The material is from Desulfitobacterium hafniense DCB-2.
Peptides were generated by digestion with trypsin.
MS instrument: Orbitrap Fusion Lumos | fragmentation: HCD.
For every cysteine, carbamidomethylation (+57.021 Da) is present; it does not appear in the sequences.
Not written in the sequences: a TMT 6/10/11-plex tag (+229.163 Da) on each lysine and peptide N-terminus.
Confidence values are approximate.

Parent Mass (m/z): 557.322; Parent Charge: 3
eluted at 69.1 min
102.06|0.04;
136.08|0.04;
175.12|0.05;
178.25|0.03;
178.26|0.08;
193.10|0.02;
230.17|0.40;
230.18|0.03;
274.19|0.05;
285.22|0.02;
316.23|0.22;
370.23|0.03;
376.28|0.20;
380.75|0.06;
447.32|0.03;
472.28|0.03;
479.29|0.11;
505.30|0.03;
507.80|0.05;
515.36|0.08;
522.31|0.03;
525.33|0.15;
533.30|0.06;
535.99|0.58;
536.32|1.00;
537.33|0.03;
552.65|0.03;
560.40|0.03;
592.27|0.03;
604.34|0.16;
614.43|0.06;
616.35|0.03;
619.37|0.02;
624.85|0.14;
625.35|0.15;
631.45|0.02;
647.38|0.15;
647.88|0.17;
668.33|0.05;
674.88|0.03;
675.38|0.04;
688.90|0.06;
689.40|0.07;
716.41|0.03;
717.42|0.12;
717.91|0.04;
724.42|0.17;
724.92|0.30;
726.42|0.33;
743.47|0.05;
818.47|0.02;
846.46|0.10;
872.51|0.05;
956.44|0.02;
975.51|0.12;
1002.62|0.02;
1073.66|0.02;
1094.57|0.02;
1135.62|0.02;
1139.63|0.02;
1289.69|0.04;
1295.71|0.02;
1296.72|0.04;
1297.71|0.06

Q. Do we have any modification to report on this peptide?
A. Yes, report oxidation on M1.

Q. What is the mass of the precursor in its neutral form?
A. Mass (neutral) 1668.944 Da, computed as (m/z − 1.00728) × 3.

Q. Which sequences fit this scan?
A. M(ox)GYALEEVRK (very strong)

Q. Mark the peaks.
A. imm E at 102.06, imm Y at 136.08, whole tag at 230.17, y(3)++ at 316.23, b(2)-CH4SO at 370.23, y(1) at 376.28, y(4)++ at 380.75, y(2)-NH3 at 515.36, b(3)-CH4SO at 533.30, parent-CH4SO+++ at 535.99, parent-CH4SO+++ 13C at 536.32, y(7)++ at 537.33, b(4)-CH4SO at 604.34, y(3)-NH3 at 614.43, y(3) at 631.45, y(9)++ at 647.38, y(9)++ 13C at 647.88, b(4) at 668.33, b(5)-CH4SO at 717.42, y(4)-NH3 at 743.47, b(6)-CH4SO at 846.46, y(5)-NH3 at 872.51, b(7)-CH4SO at 975.51, y(6) at 1002.62, y(7) at 1073.66

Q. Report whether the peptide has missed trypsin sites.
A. No cut occurred after R9, so the count is 1.